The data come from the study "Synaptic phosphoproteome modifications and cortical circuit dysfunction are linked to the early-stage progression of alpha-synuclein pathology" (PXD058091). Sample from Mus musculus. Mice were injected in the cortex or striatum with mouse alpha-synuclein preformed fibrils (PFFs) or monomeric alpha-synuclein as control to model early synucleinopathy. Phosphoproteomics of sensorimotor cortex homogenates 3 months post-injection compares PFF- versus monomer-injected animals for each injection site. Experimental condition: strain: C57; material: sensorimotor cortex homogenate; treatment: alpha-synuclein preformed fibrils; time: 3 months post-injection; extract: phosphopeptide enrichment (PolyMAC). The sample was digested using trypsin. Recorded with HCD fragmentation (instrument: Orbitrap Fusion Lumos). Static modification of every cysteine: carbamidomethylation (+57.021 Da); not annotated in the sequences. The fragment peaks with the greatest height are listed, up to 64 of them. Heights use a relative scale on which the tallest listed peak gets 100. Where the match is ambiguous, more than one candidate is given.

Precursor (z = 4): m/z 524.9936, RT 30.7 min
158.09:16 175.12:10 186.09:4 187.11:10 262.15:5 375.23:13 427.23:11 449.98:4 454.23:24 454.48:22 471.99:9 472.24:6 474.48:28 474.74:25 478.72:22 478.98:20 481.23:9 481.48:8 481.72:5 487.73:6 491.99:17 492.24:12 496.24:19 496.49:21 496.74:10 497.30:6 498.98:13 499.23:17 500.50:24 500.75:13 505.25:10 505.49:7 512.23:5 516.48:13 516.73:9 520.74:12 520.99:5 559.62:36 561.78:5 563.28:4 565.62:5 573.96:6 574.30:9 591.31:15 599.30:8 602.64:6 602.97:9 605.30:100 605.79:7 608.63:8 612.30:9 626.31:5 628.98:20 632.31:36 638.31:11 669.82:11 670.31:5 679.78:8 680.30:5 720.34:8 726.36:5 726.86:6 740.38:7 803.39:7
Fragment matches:
ion	m/z
a2	158.09
y1	175.12
b2	186.09
y2	262.15
y3	375.23
y15⁴⁺	478.72
y15⁴⁺+i	478.98
p-H3PO4⁴⁺	500.50
p-H3PO4⁴⁺+i	500.75
p-NH3⁴⁺	520.74
p-NH3⁴⁺+i	520.99
y9²⁺	561.78
y5	591.31
y10²⁺	605.30
y11²⁺	669.82
y12²⁺	726.36
y12²⁺+i	726.86
y7	803.39
Peptide candidates: {"NAHS[Phospho]RLESYRPDTDLSR": "98%"}
Formula: C83H134N29O33P | Share of listed intensity explained: 35% | From protein: Cyclin-Y (Ccny, Q8BGU5) | Location: 18-34 | Species: Mus musculus | Residues the ladder does not order: N1-A2, H3-R5, Y9-R10, P11-D12, T13-D14